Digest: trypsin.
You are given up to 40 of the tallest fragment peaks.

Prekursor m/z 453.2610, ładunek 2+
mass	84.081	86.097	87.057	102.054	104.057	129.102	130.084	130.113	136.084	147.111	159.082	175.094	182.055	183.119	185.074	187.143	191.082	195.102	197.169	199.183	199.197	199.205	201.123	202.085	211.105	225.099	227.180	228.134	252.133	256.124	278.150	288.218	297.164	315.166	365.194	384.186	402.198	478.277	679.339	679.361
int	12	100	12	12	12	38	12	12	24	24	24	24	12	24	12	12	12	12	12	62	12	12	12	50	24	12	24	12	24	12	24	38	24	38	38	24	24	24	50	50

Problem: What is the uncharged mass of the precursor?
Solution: It comes to 904.507 Da, via (m/z − 1.00728) × 2.

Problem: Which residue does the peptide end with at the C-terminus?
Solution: Lysine [K].

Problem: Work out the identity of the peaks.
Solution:
| m/z | ion |
|---|---|
| 147.111 | y1 |
| 278.150 | y2 |
| 365.194 | y3 |
| 478.277 | y4 |
| 679.339 | y6 |
| 227.180 | b2 |
| 129.102 | y1-H2O |
| 130.084 | y1-NH3 |
| 199.183 | a2 |
| 315.166 | int. LSN |
| 402.198 | int. SNLS |
| 84.081 | imm K-NH3 |
| 86.097 | imm L/I |
| 87.057 | imm N |

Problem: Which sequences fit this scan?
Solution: LLSNLSMK (very strong)

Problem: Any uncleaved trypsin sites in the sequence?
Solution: It has none.